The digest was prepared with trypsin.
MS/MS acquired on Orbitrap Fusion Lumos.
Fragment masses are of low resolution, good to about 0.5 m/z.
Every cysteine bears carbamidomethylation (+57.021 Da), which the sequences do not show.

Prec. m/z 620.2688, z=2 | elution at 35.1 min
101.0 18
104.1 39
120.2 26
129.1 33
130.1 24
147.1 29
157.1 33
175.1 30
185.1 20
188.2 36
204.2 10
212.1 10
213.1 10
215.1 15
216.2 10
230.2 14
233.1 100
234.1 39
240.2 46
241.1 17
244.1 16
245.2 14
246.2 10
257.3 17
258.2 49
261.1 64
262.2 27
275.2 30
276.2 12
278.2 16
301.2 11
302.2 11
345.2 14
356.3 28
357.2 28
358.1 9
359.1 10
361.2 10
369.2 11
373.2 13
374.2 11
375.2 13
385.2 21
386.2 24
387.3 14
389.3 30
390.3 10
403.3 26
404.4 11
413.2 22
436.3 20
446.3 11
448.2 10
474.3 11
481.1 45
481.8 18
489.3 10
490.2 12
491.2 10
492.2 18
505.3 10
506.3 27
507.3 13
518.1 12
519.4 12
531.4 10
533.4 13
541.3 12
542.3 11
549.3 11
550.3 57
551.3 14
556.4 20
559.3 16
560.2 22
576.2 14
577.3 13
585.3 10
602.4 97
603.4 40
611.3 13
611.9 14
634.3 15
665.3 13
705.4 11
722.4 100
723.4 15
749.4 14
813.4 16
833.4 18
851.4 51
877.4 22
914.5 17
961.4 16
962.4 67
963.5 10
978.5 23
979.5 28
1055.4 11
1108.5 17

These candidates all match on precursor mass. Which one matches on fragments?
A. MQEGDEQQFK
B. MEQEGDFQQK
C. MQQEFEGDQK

Candidate B. Ion matches (b and y): 7 for A, 14 for B and 7 for C.

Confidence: 99%
Fragment annotation: [(147.1, "y1"), (275.2, "y2"), (403.3, "y3"), (550.3, "y4"), (665.3, "y5"), (722.4, "y6"), (851.4, "y7"), (979.5, "y8"), (1108.5, "y9"), (261.1, "b2"), (389.3, "b3"), (518.1, "b4"), (129.1, "y1-H2O"), (258.2, "y2-NH3"), (385.2, "y3-H2O"), (386.2, "y3-NH3"), (833.4, "y7-H2O"), (961.4, "y8-H2O"), (233.1, "a2"), (361.2, "a3"), (490.2, "a4 or y8 2+"), (611.3, "p-H2O 2+"), (120.2, "immonium F"), (390.3, "b3 isotope"), (551.3, "y4 isotope"), (723.4, "y6 isotope")]